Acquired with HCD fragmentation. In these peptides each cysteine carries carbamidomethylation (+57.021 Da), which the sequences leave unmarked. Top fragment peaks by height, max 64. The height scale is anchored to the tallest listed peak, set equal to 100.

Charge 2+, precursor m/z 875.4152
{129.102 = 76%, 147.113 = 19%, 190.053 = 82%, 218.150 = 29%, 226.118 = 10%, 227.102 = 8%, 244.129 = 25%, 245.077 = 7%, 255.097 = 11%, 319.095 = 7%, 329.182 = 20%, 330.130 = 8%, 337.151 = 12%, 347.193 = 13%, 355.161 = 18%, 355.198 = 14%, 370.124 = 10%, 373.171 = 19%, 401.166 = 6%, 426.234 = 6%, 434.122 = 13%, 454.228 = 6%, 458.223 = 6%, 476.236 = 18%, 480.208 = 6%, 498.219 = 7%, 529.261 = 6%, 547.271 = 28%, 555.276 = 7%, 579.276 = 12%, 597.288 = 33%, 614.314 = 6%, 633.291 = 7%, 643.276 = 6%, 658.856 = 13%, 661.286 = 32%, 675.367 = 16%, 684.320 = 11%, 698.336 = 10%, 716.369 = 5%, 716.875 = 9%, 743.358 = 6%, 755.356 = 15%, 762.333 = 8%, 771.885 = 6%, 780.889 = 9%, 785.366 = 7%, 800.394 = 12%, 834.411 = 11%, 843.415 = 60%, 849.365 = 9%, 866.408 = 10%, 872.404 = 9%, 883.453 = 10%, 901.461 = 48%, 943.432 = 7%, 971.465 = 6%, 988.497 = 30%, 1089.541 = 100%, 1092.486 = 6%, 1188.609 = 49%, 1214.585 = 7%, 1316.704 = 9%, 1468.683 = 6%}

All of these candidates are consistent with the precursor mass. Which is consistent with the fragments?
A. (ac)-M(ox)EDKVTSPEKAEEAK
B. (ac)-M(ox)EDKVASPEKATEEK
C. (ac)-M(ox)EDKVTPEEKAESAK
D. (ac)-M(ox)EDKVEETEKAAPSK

(ac)-M(ox)EDKVTSPEKAEEAK, choice A. Count the b and y ions that match: 20 for A, 12 for B, 14 for C and 11 for D.

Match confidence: firm, 99%
What each peak is: y10 1089.541, b1 190.053, y1-18 129.102, p-64^2+ 843.415, y11 1188.609, y8 901.461, b5-64 597.288, b5 661.286, y9 988.497, y2 218.150, y5 547.271, internal DK 244.129, y3-18 329.182, y1 147.113, internal EDK 373.171, y4 476.236, internal EDK-18 355.161, y6 675.367, internal PEK 355.198, y3 347.193, b3 434.122, y12^2+ 658.856, b2-64 255.097, internal PEKAEE 684.320, b6-64 698.336, p-18^2+ 866.408, y8-18 883.453, b3-64 370.124, y14^2+ 780.889, y13^2+ M+1 716.875, b7 849.365, y12 1316.704, b6 762.333, internal PE 227.102, internal AEE 330.130, b2 319.095, internal PEKAE 555.276, b4-64 498.219, internal ED 245.077, a5 633.291, b7-64 785.366, y9-17 971.465, y5-18 529.261, b5-18 643.276, internal AEEA 401.166, internal PEKA 426.234, y14-18^2+ 771.885, y4-18 458.223, b13-64 1468.683, y13^2+ 716.369